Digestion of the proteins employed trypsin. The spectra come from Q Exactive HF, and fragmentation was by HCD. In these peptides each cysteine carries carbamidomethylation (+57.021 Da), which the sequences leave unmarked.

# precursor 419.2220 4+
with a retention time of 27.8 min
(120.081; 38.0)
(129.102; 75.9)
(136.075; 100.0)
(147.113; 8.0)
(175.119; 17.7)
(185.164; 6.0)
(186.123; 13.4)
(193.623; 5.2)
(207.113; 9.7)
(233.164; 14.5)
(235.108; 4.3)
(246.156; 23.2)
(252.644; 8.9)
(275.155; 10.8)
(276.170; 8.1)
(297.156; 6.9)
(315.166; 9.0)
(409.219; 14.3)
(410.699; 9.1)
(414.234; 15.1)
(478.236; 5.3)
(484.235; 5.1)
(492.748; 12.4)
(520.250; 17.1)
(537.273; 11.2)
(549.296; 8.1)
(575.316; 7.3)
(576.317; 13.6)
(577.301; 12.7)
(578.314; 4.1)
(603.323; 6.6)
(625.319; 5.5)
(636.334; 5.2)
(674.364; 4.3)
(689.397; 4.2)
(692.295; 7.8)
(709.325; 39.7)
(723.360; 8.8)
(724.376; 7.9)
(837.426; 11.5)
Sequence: GKEVYLFKGDQYAR 0.99
PTMs: none
Chemical formula: C77H116N20O22
Calculated monoisotopic mass: 1672.8573 Da
Explained intensity: 65%
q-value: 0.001
Neutral mass: 1672.859 Da
Ions assigned:
(120.081; 38.0) (immonium F)
(129.102; 75.9) (n/a)
(136.075; 100.0) (immonium Y)
(147.113; 8.0) (n/a)
(175.119; 17.7) (y1)
(185.164; 6.0) (n/a)
(186.123; 13.4) (b2)
(193.623; 5.2) (n/a)
(207.113; 9.7) (YA-CO internal)
(233.164; 14.5) (n/a)
(235.108; 4.3) (YA internal)
(246.156; 23.2) (y2)
(252.644; 8.9) (n/a)
(275.155; 10.8) (n/a)
(276.170; 8.1) (FK internal)
(297.156; 6.9) (b3-H2O)
(315.166; 9.0) (b3)
(409.219; 14.3) (y3)
(410.699; 9.1) (y7-NH3++)
(414.234; 15.1) (b4)
(478.236; 5.3) (n/a)
(484.235; 5.1) (y8-NH3++)
(492.748; 12.4) (y8++)
(520.250; 17.1) (y4-NH3)
(537.273; 11.2) (y4)
(549.296; 8.1) (n/a)
(575.316; 7.3) (n/a)
(576.317; 13.6) (n/a)
(577.301; 12.7) (b5)
(578.314; 4.1) (n/a)
(603.323; 6.6) (n/a)
(625.319; 5.5) (n/a)
(636.334; 5.2) (n/a)
(674.364; 4.3) (n/a)
(689.397; 4.2) (n/a)
(692.295; 7.8) (y6-NH3)
(709.325; 39.7) (y6)
(723.360; 8.8) (n/a)
(724.376; 7.9) (n/a)
(837.426; 11.5) (y7)